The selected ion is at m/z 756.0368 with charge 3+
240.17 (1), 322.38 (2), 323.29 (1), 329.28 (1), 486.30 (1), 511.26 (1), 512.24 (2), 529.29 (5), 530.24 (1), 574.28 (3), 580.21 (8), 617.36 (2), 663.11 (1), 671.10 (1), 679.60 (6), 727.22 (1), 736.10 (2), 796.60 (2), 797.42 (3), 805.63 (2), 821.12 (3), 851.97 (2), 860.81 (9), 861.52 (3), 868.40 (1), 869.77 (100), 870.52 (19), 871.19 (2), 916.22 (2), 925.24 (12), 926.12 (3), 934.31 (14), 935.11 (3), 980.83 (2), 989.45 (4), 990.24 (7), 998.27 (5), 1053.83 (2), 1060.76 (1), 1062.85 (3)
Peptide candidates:
1. AAEQEPGILSQHHASGPGNTHK (confidence 90%)
Modifications: none | Calculated monoisotopic mass: 2265.0887 Da | Error: -0.0 ppm | Explained intensity: 71% | Bond coverage: 8 of 21 | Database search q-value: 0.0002 | Neutral mass: 2265.089 Da | Residues whose order the peaks leave open: G7-I8, S10-A14, S15-K22
Fragment matches: [(529.29, "b5"), (530.24, "b5 iso1"), (580.21, "y17 3+"), (679.60, "y13 2+"), (796.60, "b8"), (797.42, "y8"), (821.12, "y16 2+"), (860.81, "y17-H2O 2+ or y17-NH3 2+"), (869.77, "y17 2+"), (925.24, "y18-H2O 2+"), (934.31, "y18 2+"), (998.27, "y19 2+"), (1062.85, "y20 2+")]

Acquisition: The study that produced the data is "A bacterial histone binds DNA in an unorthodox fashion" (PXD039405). The sample: organism: Bdellovibrio bacteriovorus; material: cells; extract: sucrose gradient top fraction (soluble cytosolic proteins); method: LTQ Orbitrap Velos, CID, 120 min stepped gradient. The peptides result from digestion with trypsin. Fragmented by CID. Fragment masses are of low resolution, good to about 0.5 m/z.